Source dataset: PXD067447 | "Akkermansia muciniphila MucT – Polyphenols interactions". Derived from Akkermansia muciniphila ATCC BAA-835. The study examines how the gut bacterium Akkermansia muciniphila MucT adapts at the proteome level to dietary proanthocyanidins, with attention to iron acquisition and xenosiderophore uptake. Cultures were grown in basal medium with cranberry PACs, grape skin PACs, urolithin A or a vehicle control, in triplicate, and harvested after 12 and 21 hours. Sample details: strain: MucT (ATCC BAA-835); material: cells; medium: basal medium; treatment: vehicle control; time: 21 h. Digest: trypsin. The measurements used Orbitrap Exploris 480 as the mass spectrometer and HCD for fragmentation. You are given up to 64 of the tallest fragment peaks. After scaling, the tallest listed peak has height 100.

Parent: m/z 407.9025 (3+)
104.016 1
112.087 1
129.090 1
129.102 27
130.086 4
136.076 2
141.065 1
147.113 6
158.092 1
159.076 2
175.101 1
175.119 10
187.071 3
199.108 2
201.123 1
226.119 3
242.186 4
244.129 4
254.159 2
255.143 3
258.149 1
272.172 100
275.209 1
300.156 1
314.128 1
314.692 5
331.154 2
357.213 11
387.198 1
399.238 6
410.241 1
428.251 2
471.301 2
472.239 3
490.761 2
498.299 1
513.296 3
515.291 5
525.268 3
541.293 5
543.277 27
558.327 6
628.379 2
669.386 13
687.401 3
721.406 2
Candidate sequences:
1. KIGTTYSAKPR, secure
Molecular formula: C54H92N16O16; Mass error: -1.7 ppm; Precursor neutral mass: 1220.686 Da; Order not fixed by the main ion series: K1-I2, G3-T5, Y6-S7, A8-K9
Fragment assignments: 112.087 (immonium R-NH3); 136.076 (immonium Y); 141.065 (internal GT-H2O); 158.092 (y1-NH3); 159.076 (internal GT); 175.119 (y1); 242.186 (b2); 254.159 (y2-H2O); 255.143 (y2-NH3); 272.172 (y2); 471.301 (y4); 490.761 (y9(2+)); 515.291 (b10-H2O(2+)); 721.406 (y6)